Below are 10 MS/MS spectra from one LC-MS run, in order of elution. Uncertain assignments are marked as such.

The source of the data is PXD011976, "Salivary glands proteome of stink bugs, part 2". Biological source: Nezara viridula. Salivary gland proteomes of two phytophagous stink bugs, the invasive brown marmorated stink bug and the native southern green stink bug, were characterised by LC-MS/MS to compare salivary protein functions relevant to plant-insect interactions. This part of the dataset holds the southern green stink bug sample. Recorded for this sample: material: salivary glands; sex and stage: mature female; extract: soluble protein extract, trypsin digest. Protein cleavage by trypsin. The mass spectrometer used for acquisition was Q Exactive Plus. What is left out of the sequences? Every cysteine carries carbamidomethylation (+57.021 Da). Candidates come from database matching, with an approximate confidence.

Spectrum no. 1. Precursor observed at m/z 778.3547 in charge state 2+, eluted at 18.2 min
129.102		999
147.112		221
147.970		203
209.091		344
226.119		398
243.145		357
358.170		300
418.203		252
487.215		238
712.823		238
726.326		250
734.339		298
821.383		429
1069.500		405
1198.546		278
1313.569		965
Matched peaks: no assignments
Interpretation: no reliable match

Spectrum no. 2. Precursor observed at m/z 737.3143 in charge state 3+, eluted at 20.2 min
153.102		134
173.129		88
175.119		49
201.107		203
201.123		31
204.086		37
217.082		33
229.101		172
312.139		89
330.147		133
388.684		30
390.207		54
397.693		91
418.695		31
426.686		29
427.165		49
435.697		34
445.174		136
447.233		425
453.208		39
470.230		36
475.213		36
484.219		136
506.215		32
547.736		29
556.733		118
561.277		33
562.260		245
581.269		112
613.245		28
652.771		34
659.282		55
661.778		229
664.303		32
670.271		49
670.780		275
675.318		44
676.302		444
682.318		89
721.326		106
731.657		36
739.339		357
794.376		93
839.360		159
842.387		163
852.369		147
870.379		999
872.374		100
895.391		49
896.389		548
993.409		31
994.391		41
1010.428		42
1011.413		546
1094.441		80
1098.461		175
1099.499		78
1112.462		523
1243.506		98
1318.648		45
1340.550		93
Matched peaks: no assignments
Interpretation: no confident match

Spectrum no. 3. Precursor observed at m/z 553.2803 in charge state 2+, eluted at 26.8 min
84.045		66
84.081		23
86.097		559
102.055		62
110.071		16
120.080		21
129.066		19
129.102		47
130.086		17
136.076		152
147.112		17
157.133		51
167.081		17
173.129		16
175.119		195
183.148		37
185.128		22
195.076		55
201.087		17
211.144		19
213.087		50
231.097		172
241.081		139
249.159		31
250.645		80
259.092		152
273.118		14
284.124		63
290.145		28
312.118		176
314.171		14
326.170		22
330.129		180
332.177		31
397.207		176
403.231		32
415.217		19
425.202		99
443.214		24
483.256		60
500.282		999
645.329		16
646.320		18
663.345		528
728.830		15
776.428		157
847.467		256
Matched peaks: no assignments
Interpretation: no reliable match

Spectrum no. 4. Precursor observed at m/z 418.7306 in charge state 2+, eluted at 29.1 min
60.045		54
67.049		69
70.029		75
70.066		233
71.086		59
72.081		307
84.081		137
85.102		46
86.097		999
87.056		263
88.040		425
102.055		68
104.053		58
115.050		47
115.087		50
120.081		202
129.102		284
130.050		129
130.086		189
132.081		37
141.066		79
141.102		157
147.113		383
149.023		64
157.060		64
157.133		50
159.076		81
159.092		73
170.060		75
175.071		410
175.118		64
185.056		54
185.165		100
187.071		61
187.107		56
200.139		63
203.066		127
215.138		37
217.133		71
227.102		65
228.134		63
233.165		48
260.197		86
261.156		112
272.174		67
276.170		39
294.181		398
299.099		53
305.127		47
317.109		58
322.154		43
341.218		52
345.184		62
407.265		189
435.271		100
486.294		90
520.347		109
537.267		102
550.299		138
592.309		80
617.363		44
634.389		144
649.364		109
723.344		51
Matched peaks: 147.11: y1; 294.18: y2; 407.27: y3; 520.35: y4; 634.39: y5; 203.07: b2; 317.11: b3; 129.10: y1-H2O; 130.09: y1-NH3; 276.17: y2-H2O; 617.36: y5-NH3; 185.06: b2-H2O; 299.10: b3-H2O; 88.04: a1; 175.07: a2; 200.14: internal-NL-CO; 228.13: internal-NL; 341.22: internal-NLL; 60.05: S immonium; 84.08: K-NH3 immonium; 86.10: L/I immonium; 87.06: N immonium; 120.08: F immonium
Interpretation: DSNLLFK
P(correct): 90%
Mods: none

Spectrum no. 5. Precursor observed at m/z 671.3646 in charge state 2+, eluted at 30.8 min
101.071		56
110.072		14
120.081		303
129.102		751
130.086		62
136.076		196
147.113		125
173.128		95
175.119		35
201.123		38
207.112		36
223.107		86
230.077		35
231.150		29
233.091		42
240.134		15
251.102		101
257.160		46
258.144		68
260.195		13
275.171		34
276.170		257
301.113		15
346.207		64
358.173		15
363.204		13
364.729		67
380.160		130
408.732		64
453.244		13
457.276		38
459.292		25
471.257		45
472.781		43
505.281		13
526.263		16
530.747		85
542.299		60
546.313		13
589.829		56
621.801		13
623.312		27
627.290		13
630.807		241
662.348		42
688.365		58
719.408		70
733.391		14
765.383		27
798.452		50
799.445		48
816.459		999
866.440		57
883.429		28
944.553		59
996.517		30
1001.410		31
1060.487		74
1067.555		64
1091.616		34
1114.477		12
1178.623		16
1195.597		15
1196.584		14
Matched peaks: no assignments
Interpretation: unidentified

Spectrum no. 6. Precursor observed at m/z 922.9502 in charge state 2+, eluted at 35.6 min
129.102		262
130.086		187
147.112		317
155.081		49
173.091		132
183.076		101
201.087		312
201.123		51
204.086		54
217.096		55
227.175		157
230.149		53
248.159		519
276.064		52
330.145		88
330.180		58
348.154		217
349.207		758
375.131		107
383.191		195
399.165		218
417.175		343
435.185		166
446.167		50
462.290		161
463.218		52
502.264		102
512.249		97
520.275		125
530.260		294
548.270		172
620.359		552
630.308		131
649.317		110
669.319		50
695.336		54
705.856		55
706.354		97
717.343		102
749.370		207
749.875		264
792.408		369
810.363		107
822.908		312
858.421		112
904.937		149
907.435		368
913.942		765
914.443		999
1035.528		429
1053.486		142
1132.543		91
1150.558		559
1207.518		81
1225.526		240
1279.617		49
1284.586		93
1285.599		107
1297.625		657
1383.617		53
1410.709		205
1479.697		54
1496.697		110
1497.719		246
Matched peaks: no assignments
Interpretation: unassigned

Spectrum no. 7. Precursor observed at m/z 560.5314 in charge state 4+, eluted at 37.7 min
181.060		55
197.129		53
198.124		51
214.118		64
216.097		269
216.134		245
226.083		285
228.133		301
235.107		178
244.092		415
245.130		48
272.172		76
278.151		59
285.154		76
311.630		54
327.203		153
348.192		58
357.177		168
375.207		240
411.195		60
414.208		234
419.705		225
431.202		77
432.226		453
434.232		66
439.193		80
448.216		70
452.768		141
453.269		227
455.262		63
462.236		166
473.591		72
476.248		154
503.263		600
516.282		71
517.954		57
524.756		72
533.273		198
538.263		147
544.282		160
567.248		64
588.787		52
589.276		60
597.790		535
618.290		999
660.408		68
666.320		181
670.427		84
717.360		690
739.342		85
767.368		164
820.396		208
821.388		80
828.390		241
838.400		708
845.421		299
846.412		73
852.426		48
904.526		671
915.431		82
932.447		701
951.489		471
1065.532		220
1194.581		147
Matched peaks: no assignments
Interpretation: no reliable match

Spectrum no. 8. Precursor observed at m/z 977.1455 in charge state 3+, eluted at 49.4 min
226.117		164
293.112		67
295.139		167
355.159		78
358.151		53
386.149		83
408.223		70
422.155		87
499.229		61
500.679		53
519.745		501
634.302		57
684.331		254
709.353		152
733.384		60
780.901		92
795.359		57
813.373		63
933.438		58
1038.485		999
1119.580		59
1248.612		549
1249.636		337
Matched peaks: 684.33: y7; 813.37: y8; 1038.49: y10; 519.75: y10^2; 1248.61: y12; 634.30: b5; 795.36: y8-H2O; 226.12: internal-PQ; 293.11: internal-YE; 355.16: internal-PQE; 386.15: internal-PQC; 422.16: internal-YEE
Interpretation: LVYEEVTTFTPQCLPIPQEPTGVSHS
P(correct): 60%

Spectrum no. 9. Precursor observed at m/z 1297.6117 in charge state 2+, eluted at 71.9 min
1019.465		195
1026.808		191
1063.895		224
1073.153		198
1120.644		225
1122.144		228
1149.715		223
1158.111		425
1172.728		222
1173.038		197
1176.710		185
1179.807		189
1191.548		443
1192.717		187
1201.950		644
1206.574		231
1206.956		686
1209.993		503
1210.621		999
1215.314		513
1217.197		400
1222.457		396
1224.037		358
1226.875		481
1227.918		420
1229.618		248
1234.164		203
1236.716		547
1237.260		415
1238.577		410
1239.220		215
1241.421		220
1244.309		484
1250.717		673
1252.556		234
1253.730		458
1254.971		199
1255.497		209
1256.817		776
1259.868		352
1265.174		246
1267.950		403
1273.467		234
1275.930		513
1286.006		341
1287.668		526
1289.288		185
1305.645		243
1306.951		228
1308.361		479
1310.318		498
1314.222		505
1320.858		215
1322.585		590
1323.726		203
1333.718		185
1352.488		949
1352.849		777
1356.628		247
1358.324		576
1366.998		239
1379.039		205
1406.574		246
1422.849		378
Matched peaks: no assignments
Interpretation: unassigned

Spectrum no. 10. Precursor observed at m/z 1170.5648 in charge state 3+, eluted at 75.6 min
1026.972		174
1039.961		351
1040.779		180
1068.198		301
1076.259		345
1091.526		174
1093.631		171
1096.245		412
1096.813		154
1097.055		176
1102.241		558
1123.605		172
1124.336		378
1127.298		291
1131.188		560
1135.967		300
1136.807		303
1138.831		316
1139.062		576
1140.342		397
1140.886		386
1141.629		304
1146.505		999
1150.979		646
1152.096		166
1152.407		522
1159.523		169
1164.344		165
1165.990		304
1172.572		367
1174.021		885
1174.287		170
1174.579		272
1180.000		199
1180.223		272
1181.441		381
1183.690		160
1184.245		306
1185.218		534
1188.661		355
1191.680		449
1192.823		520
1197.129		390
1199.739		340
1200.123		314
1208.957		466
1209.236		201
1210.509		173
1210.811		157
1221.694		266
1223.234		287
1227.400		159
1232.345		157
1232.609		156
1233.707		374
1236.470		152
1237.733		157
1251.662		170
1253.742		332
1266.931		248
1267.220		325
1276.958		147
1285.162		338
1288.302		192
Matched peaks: no assignments
Interpretation: unknown